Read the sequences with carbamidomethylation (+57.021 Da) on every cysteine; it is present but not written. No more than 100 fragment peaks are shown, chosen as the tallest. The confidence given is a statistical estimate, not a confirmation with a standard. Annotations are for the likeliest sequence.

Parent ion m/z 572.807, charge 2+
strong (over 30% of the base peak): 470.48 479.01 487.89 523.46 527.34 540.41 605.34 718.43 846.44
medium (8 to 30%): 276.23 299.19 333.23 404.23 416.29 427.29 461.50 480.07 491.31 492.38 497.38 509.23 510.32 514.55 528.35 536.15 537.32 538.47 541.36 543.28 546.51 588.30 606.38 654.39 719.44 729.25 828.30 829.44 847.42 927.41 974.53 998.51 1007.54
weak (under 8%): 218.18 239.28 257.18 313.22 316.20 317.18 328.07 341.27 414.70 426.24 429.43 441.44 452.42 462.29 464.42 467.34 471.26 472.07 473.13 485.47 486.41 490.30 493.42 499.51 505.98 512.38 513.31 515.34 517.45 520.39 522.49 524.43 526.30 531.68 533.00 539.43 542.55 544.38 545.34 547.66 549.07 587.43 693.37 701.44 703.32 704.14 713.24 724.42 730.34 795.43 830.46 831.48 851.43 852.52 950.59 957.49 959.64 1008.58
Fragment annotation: 276.23 (y2 +TR), 333.23 (y3 +G), 404.23 (y4 +A), 491.31 (y5 +S), 605.34 (y6 +N), 718.43 (y7 +L), 846.44 (y8 +Q), 974.53 (y9 +Q), 487.89 (y9++), 523.46 (y10++ +A), 299.19 (b3 +VAQ), 427.29 (b4 +Q), 540.41 (b5 +L), 654.39 (b6 +N), 316.20 (y3-NH3), 587.43 (y6-H2O), 588.30 (y6-NH3), 701.44 (y7-NH3), 957.49 (y9-NH3), 724.42 (b7-NH3), 795.43 (b8-NH3), 851.43 (b9-H2O), 512.38 (a5), 492.38 (y5 isotope), 541.36 (b5 isotope), 606.38 (y6 isotope), 719.44 (y7 isotope), 847.42 (y8 isotope)
Leading candidate: VAQQLNSAGTR, probability 0.99
Mods: none; Formula: C46H81N17O17; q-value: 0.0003; Precursor neutral mass: 1143.599 Da; Residues the ladder does not order: T10-R11

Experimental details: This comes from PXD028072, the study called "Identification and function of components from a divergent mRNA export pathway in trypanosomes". The sample was taken from Trypanosoma cruzi Dm28c. Sample details: strain: Dm28c; treatment: pull-down bait TcSub2. Enzyme: trypsin. Note that the instrument was LTQ Orbitrap XL ETD. Fragment m/z values are accurate only to about 0.5.